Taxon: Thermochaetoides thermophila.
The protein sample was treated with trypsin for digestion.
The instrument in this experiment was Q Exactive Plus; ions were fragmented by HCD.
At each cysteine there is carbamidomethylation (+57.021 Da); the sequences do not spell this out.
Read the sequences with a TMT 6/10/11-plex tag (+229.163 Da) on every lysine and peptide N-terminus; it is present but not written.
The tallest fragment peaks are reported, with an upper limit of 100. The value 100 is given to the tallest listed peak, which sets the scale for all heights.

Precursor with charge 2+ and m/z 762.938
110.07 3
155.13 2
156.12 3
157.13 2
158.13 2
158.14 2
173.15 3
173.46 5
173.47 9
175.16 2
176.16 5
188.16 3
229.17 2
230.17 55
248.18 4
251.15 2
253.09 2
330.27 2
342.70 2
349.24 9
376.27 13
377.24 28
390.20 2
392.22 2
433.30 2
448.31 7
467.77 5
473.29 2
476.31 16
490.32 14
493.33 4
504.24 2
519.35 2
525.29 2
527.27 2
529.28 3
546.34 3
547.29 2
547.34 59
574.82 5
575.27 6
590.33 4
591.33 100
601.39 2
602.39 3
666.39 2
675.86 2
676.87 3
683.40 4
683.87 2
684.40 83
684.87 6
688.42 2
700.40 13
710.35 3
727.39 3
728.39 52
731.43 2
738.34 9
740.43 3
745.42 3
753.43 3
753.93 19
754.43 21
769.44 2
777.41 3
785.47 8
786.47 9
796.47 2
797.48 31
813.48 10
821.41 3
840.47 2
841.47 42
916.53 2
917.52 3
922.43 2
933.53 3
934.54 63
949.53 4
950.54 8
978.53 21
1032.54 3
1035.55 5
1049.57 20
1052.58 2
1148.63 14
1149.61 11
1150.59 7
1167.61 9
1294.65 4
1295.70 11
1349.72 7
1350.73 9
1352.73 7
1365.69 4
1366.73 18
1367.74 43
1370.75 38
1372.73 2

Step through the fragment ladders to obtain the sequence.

The precursor at m/z 762.938, charge 2+, has a neutral mass of 1523.861 Da.

y ions, from the C-terminus, starting at water plus a proton (19.018):
y1 376.27: +357.25 = K(+229.16)
y2 490.32: +114.05 = N
y3 547.34: +57.02 = G
y4 684.40: +137.06 = H
y5 797.48: +113.08 = L/I
y6 934.54: +137.06 = H
y7 1049.57: +115.03 = D
y8 1148.63: +99.06 = V
Between the last y ion and the whole peptide (MH+): 376.24 = F with the terminal +229.16

Take a proton (1.007) as the start and read the b series from the N-terminus:
b1 377.24: +376.23 = F with the terminal +229.16
b2 476.31: +99.07 = V
b3 591.33: +115.02 = D
b4 728.39: +137.06 = H
b5 841.47: +113.08 = L/I
b6 978.53: +137.06 = H
b7 1035.55: +57.02 = G
From: last b ion; to: whole peptide (MH+ - H2O); difference: 471.31 = possibly K(+229.16) + N (order not shown)

Record: peptide FVDHLHGNK, matched; mass 1523.861 Da, calculated. Caveat: nothing in these steps tells L from I.

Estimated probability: 99%
Labelled peaks: 110.07 [immonium H], 230.17 [whole tag], 251.15 [int. HL], 253.09 [int. DH], 342.70 [y4++], 349.24 [a1], 376.27 [y1], 377.24 [b1], 448.31 [a2], 467.77 [y6++], 473.29 [y2-NH3], 476.31 [b2], 490.32 [y2], 525.29 [y7++], 547.34 [y3], 574.82 [y8++], 591.33 [b3], 666.39 [y4-H2O], 684.40 [y4], 700.40 [a4], 728.39 [b4], 753.93 [precursor-H2O++], 754.43 [precursor-H2O++ iso1], 797.48 [y5], 813.48 [a5], 841.47 [b5], 917.52 [y6-NH3], 934.54 [y6], 950.54 [a6], 978.53 [b6], 1032.54 [y7-NH3], 1035.55 [b7], 1049.57 [y7], 1148.63 [y8]